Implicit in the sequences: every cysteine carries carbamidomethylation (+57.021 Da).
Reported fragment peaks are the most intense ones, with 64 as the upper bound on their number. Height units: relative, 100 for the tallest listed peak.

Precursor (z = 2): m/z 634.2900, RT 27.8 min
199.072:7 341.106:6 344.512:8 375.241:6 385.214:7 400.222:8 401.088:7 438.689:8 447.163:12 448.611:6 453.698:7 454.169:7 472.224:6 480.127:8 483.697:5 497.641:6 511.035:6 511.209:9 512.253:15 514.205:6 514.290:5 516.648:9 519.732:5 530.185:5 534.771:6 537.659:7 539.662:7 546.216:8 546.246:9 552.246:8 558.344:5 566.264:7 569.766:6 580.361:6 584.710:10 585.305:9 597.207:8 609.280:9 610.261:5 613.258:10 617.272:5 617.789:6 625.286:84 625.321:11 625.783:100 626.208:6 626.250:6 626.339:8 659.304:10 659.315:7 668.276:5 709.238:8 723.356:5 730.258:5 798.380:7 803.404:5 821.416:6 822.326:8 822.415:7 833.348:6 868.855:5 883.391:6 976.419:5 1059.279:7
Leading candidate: EDLNHLVGY[Phospho]K
Reliability: high
Modified residues: phosphorylation on Y9 | Chemical formula: C53H83N14O20P | Monoisotopic mass: 1266.5646 Da | Share of listed intensity explained: 40% | Bond coverage: 4 of 9 | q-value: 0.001 | Protein match: Nucleotide triphosphate diphosphatase NUDT15 (NUDT15, Q9NV35) | Protein positions: 151-160 | Species: Homo sapiens | Observed mass: 1266.565 Da
Identified fragments: y3 = 447.163, y8++ = 512.253, y9++ = 569.766, prec-H3PO4++ = 585.305, prec-H2O++ = 625.286, prec-H2O++ isotope = 625.783, y5 = 659.315, b7-H2O = 803.404, b7 = 821.416

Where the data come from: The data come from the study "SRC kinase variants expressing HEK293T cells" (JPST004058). Derived from Homo sapiens. HEK293T cells expressing GFP-fused SRC kinase domain variants were compared with GFP-only control cells. Phosphopeptides were enriched and analysed by phosphoproteomics to study the effects of the variants. Recorded for this sample: strain: HEK293T; material: cell lysate; extract: TiO2 phosphopeptide enrichment. Cleavage enzyme: trypsin.